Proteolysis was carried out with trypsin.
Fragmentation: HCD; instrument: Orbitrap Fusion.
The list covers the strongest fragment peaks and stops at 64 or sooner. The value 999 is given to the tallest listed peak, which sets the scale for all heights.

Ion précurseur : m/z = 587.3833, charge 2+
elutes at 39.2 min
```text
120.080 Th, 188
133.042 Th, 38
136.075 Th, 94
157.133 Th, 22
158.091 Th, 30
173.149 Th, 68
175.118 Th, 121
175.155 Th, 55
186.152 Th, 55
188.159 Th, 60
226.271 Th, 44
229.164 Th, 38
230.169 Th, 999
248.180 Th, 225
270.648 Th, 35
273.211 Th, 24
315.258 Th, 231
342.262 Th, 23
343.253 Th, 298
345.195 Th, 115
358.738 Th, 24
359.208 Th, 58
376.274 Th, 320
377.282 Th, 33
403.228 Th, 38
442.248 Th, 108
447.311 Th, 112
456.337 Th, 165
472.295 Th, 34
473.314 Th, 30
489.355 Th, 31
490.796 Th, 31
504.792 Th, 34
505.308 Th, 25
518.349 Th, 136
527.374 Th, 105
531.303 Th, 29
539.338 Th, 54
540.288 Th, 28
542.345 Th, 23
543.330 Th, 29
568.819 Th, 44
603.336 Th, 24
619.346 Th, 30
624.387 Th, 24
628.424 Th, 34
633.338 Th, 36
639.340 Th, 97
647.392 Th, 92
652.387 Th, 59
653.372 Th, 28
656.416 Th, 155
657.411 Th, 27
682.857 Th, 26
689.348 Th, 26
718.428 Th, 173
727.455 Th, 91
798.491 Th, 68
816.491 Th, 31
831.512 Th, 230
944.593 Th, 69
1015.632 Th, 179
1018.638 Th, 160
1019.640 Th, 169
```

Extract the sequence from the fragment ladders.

Given a precursor m/z of 587.3833 and a charge of 2+, the neutral mass equals 1172.752 Da.

For the y series, read from the C-terminus and start from water plus a proton (19.018):
y1 376.274: +357.256 = K(+229.16)
y2 447.311: +71.037 = A
y3 518.349: +71.038 = A
y4 647.392: +129.043 = E
y5 718.428: +71.036 = A
y6 831.512: +113.084 = L/I
Mass difference, last y ion to MH+: 342.25 = L/I with the terminal +229.16

b-ion ladder, read starting at the N-terminus, from a single proton (1.007):
b1 343.253: +342.246 = L/I with the terminal +229.16
b2 456.337: +113.084 = L/I
b3 527.374: +71.037 = A
b4 656.416: +129.042 = E
b5 727.455: +71.039 = A
b6 798.491: +71.036 = A
MH+ less water exceeds the last b ion by 357.26, corresponding to K(+229.16)

Peptide: (tmt)-ILAEAAK(tmt) | calculated mass: 1172.753 Da. The ladders do not distinguish L from I.

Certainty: confident, 99%
Ion assignments: [(230.169, "intact tag"), (315.258, "a1"), (343.253, "b1"), (376.274, "y1"), (447.311, "y2"), (456.337, "b2"), (518.349, "y3"), (527.374, "b3"), (628.424, "a4"), (647.392, "y4"), (656.416, "b4"), (718.428, "y5"), (727.455, "b5"), (798.491, "b6"), (831.512, "y6")]